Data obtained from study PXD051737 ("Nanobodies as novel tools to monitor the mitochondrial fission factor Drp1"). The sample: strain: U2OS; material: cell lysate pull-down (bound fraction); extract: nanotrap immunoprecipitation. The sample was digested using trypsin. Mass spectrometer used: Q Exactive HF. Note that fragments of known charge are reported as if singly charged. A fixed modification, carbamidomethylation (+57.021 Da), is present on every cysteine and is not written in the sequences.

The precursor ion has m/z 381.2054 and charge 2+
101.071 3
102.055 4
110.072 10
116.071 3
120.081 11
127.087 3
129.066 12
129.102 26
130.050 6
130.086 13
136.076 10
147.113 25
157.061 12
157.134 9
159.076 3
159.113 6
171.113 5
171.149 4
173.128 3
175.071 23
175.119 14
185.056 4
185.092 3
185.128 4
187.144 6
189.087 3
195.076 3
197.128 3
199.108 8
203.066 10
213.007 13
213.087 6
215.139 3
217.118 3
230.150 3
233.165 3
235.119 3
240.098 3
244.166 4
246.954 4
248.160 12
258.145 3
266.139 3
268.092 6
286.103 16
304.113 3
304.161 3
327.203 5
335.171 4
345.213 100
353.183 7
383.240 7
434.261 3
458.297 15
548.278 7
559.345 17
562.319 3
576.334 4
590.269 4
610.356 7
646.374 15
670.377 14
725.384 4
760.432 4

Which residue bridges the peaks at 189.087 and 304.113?
A difference of 115.026 is observed; it matches aspartate (D), residue mass 115.027.

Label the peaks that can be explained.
{"116.071": "y1", "189.087": "b2", "199.108": "y2-H2O", "217.118": "y2", "286.103": "b3-H2O", "304.113": "b3", "327.203": "y3-H2O", "345.213": "y3", "458.297": "y4"}

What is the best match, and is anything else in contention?
TSDLKTP
Conf.: 0.95

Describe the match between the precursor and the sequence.
The theoretical value, m/z 381.2056, yields a relative error of -0.6 ppm.